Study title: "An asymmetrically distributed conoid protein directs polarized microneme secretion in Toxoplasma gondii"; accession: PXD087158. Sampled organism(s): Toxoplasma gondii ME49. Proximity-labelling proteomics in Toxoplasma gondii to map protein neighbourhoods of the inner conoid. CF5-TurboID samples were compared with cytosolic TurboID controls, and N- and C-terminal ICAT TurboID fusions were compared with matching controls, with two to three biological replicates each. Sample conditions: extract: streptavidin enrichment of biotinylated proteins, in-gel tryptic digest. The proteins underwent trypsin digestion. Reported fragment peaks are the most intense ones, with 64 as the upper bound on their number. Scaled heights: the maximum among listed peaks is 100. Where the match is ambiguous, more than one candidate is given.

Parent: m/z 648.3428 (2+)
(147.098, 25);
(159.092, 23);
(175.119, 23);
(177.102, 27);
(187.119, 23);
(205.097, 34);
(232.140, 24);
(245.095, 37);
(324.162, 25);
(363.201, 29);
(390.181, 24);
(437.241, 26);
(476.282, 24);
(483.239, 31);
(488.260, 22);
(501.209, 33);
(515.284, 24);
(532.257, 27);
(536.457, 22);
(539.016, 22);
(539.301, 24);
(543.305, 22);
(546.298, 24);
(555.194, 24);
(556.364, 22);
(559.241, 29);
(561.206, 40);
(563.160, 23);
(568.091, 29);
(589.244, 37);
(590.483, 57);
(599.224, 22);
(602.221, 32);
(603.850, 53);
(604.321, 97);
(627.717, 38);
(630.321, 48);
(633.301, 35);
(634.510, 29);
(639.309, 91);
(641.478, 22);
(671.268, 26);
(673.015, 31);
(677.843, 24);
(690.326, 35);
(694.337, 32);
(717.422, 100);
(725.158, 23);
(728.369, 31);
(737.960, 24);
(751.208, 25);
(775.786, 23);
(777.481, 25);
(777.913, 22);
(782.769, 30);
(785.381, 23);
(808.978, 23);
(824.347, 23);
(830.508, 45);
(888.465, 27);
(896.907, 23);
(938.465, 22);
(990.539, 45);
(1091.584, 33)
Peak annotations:
717.422  y6
830.508  y7
990.539  y8
205.097  b2
1091.584  y9
363.201  y3
177.102  a2
476.282  y4
546.298  y9^2
175.119  y1
Assignment: GFTC[+57.0215]LLQLSTR (0.99)
Modified residues: carbamidomethylation on C4
Matched intensity: 19%
Cleavages seen: 7 of 10
Protein match: 3'-5' exonuclease domain-containing protein (TGME49_246970, S8ENK1)
Protein positions: 499-509
Observed mass: 1294.671 Da
Order not fixed by the main ion series: G1-F2, L6-Q7, S9-T10